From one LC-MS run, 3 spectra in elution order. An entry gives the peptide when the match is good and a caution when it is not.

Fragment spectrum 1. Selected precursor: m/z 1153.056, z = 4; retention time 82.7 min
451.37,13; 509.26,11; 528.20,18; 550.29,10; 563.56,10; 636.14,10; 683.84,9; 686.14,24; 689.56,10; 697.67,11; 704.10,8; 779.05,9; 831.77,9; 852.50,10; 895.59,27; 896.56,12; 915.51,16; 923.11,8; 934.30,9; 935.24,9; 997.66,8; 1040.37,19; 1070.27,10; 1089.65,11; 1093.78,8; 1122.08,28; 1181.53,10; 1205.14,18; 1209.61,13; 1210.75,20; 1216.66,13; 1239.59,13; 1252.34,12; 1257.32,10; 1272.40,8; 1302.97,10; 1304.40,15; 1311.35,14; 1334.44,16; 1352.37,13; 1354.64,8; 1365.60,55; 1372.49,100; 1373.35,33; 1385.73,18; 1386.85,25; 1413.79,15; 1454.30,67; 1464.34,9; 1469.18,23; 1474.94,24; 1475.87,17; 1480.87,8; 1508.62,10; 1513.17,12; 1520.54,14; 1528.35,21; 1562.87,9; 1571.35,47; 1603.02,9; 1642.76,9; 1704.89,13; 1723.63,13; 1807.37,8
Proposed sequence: [iTRAQ8plex]-DSLM[Dioxidation]GAPC[Carbamidomethyl]AMVSFYPDIPEVNASK[iTRAQ8plex]VC[Carbamidomethyl]GEFVFLM[Oxidation]DR (confidence 0.30)
Marked peaks: 550.29 (y4), 1209.61 (y18^2 or b19^2), 1239.59 (b9), 1257.32 (y19-H2O^2 or y30^3), 1372.49 (y21^2)

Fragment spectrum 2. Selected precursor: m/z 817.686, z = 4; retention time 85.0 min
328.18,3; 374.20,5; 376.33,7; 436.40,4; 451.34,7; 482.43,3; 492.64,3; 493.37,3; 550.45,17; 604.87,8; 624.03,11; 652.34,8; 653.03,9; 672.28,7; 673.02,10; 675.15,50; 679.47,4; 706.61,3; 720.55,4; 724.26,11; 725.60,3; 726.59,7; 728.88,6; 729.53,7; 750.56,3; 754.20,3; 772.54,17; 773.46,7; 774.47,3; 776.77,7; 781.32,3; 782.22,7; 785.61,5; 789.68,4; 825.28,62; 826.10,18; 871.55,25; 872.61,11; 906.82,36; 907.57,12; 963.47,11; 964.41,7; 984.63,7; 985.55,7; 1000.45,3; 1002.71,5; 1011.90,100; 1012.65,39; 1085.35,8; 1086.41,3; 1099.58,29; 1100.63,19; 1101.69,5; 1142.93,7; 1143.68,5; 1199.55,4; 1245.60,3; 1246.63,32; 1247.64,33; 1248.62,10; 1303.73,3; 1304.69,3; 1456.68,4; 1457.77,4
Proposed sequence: [iTRAQ8plex]-AED[Dehydrated]GIVLDFPLYPTFPQDFHEVK[iTRAQ8plex] (confidence 0.55); [iTRAQ8plex]-AE[Dehydrated]DGIVLDFPLYPTFPQDFHEVK[iTRAQ8plex] (confidence 0.35)
The site of the modification is ambiguous.
Marked peaks for the leading candidate: 376.33 (b1), 451.34 (y1), 482.43 (y5^2), 550.45 (y2), 624.03 (b9^2), 675.15 (y14^3), 679.47 (y3), 772.54 (b5), 773.46 (b5 13C), 825.28 (y11^2), 871.55 (b6), 872.61 (b6 13C), 906.82 (y12^2), 963.47 (y5 or y13^2), 984.63 (b7), 1011.90 (y14^2), 1085.35 (y15^2), 1099.58 (b8), 1100.63 (b8 13C), 1142.93 (y16^2), 1246.63 (b9), 1303.73 (y8), 1304.69 (y8 13C), 1456.68 (b11), 1457.77 (b11 13C)

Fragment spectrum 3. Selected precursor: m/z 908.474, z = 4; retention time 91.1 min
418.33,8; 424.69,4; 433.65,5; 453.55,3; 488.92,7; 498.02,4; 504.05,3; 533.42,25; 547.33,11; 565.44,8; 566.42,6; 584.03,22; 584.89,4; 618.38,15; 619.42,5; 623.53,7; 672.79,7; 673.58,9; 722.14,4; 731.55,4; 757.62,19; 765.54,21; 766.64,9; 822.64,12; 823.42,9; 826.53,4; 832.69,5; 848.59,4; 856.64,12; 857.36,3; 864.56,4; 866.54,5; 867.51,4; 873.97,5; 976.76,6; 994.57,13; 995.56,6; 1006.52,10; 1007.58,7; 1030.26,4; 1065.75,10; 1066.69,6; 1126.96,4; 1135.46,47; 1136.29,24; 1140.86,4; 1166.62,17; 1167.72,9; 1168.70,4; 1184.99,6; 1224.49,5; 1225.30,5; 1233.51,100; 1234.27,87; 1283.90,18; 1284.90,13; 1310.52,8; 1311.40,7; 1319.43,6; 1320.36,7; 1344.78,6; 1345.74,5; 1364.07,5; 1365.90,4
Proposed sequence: [iTRAQ8plex]-LEAFTQATPVPLEFVQQAQSLTPQDYNLR plus a sodium ion in place of a proton (+21.982 Da), site not determined (confidence 0.90)
Marked peaks: 418.33 (b1), 533.42 (b7^2), 547.33 (b2), 565.44 (y4), 584.03 (b8^2), 618.38 (b3), 619.42 (b3 13C), 765.54 (b4), 766.64 (b4 13C), 822.64 (y14-H2O^2), 848.59 (b5-H2O), 866.54 (b5), 994.57 (b6), 995.56 (b6 13C), 1006.52 (y8), 1007.58 (y8 13C), 1030.26 (y17^2), 1065.75 (b7), 1066.69 (b7 13C), 1135.46 (y19^2), 1166.62 (b8), 1167.72 (b8 13C), 1233.51 (y21^2), 1283.90 (y22^2), 1319.43 (y23^2), 1344.78 (b10-H2O)

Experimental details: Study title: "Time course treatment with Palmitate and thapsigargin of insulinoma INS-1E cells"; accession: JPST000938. Origin (species): Rattus rattus. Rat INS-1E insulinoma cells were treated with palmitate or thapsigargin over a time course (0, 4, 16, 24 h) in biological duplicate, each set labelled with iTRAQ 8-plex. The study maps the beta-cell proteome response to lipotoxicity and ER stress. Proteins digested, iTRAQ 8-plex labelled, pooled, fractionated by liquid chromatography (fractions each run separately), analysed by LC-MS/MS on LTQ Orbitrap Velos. The digesting enzyme was trypsin. MS2 spectra: CID, acquired on LTQ Orbitrap Velos. Fragment tolerance: 0.5 m/z.